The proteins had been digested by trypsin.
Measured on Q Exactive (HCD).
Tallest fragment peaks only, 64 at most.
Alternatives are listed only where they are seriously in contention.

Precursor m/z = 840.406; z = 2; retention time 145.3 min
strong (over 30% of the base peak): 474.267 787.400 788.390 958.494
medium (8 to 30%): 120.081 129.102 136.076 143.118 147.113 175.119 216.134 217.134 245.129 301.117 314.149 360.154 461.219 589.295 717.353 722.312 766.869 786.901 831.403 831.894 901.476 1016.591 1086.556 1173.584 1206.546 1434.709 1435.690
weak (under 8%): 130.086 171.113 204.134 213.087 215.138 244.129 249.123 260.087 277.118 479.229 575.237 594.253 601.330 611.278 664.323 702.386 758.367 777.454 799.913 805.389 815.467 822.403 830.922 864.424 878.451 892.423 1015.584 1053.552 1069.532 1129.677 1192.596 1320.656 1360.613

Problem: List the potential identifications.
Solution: FPS[+27.9949]FSQGLAQDPTTR (confidence 0.85)

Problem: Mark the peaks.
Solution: immonium F = 120.081 | internal GL-CO = 143.118 | internal GL = 171.113 | y1 = 175.119 | internal PS[+27.9949] = 213.087 | a2 = 217.134 | b2 = 245.129 | b3 = 360.154 | y4 = 474.267 | y5 = 589.295 | b5 = 594.253 | y6 = 717.353 | b6 = 722.312 | y14-NH3^2+ = 758.367 | y14^2+ = 766.869 | y7 = 788.390 | parent-H2O^2+ = 831.403 | parent-NH3^2+ = 831.894 | a8 = 864.424 | b8 = 892.423 | y8 = 901.476 | y9 = 958.494 | y10-NH3 = 1069.532 | y10 = 1086.556 | y11 = 1173.584 | b11 = 1206.546 | y12 = 1320.656 | y13 = 1435.690

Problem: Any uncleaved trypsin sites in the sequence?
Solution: None were missed.

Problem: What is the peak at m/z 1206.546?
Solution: Peak m/z 1206.546 -> b11: the first 11 residues (FPSFSQGLAQD), charge 1+.